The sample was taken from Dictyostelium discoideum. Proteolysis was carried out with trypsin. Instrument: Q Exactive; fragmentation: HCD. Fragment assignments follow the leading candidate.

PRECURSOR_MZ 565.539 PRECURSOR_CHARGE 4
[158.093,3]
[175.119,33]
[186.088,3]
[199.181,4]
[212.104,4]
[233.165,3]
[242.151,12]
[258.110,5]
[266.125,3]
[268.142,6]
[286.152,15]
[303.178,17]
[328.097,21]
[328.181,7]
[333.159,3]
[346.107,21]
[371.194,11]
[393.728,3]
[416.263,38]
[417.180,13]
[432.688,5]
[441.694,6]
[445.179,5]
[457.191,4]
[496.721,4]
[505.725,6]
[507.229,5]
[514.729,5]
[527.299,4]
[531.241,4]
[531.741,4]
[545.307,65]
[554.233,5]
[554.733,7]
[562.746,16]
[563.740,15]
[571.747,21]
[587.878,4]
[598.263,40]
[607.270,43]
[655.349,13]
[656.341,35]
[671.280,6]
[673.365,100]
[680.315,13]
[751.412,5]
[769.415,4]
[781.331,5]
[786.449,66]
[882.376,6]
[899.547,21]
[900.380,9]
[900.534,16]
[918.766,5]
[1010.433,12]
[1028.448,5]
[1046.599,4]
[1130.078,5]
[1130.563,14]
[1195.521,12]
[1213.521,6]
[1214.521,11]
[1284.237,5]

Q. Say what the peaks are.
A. 673.37 = y5, 786.45 = y6, 545.31 = y4, 607.27 = b11++, 598.26 = b11-H2O++, 416.26 = y3, 656.34 = y5-NH3, 175.12 = y1, 346.11 = b3-H2O, 571.75 = b10++, 303.18 = y2, 562.75 = b10-H2O++, 286.15 = y2-NH3, 655.35 = y5-H2O, 1010.43 = b9-H2O, 1195.52 = b11-H2O, 242.15 = internal-LQ, 371.19 = internal-LQE, 900.38 = b8, 328.18 = y5-H2O++, 1213.52 = b11, 671.28 = b6, 882.38 = b8-H2O, 505.73 = b9-H2O++, 441.69 = b8-H2O++, 781.33 = b7-H2O, 1028.45 = b9, 514.73 = b9++, 445.18 = b4-H2O, 258.11 = internal-QE, 1046.60 = y8, 769.42 = y6-NH3, 527.30 = y4-H2O, 393.73 = y6++, 266.13 = internal-HQ, 333.16 = internal-NAF, 158.09 = y1-NH3, 186.09 = internal-NA

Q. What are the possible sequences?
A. ESM[Oxidation]VAHQTQNAFLLQEIQR
Confidence: high
Next best: -

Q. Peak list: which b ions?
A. b6, b8, b9, b10 and b11.